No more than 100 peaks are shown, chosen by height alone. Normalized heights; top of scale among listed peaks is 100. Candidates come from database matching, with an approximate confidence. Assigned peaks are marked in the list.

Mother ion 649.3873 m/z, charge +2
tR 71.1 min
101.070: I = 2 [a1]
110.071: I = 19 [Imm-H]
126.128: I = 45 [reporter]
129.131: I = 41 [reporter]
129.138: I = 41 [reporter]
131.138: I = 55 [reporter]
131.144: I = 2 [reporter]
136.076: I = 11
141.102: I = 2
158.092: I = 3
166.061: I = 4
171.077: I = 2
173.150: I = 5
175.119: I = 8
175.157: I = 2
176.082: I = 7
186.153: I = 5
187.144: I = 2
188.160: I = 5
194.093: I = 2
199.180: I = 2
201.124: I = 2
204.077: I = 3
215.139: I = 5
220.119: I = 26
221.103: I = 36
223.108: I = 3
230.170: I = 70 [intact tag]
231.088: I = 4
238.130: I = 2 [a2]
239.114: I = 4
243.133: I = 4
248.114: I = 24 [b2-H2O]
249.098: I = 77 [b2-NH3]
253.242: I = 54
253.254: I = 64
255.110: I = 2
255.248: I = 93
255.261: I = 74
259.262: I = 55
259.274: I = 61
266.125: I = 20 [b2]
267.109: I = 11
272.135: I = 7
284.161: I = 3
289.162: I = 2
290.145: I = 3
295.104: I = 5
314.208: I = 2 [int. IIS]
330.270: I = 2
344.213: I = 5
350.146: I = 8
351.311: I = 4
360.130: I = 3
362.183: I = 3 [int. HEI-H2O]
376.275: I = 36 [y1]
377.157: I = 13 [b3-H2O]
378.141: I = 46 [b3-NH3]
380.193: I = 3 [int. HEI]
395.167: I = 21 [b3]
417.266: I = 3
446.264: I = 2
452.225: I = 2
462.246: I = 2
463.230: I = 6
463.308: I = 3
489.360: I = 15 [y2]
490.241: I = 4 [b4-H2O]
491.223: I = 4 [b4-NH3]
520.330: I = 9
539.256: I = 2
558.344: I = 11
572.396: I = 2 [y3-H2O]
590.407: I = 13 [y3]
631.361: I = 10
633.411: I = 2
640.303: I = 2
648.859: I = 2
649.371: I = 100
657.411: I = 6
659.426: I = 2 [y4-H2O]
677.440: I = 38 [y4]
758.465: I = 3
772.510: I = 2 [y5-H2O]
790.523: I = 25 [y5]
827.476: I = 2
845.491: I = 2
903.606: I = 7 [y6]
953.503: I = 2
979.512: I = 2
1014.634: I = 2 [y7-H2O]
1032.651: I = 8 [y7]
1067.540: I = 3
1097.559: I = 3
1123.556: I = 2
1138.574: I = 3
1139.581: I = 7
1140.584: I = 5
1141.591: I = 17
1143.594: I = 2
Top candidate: QHEIISTLK[TMT6plex]
Certainty: 99%
Other possibilities: none
Modified residues: a TMT 6/10/11-plex tag on K9
Theoretical neutral mass: 1296.7604 Da
Error: -0.3 ppm
Share of listed intensity explained: 44%
Bond coverage: 7 of 8
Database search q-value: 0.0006
Order not shown by the fragments: Q1-H2

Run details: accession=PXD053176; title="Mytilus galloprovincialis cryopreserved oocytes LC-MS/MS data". Sampled organism(s): Mytilus galloprovincialis. Conditions of this sample: material: oocytes; multiplexed conditions: seawater control, DMSO 1.5 M, ethylene glycol 1.5 M, each cryoprotectant with flash freezing or monitored slow freezing; fraction: 3. Proteins were cut into peptides with trypsin. Which instrument? LTQ Orbitrap Elite.